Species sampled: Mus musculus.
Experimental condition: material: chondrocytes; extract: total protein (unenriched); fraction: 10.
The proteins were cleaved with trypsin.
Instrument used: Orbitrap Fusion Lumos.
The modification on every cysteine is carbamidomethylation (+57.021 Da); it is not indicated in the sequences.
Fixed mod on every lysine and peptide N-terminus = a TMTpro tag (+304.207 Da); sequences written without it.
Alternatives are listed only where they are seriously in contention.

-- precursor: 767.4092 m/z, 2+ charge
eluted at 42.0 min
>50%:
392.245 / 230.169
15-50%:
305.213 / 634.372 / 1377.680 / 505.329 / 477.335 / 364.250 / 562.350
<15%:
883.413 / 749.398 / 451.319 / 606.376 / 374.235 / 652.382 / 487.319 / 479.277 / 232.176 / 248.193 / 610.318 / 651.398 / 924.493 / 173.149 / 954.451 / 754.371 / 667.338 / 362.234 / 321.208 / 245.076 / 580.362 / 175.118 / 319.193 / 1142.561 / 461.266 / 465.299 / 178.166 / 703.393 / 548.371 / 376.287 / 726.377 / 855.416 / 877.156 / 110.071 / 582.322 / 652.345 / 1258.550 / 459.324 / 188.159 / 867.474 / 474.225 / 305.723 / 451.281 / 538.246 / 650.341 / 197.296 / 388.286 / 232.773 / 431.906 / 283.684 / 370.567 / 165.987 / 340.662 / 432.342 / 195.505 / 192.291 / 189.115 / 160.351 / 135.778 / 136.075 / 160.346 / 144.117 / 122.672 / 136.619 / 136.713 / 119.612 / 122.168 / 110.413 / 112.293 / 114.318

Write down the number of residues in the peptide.
Residue count: 9.

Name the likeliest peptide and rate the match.
SSMGSEAEK, 99%

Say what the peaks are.
305.213	whole tag
364.250	a_1
392.245	b_1
451.281	a_2
451.319	y_1
461.266	b_2-H2O
479.277	b_2
562.350	y_2-H2O
580.362	y_2
582.322	a_3
610.318	b_3
634.372	y_3-NH3
651.398	y_3
667.338	b_4
726.377	a_5
754.371	b_5
855.416	a_6
867.474	y_5
883.413	b_6
924.493	y_6
954.451	b_7
1142.561	y_8

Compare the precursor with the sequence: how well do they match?
theoretical_mz=767.4074; error=+2.4 ppm.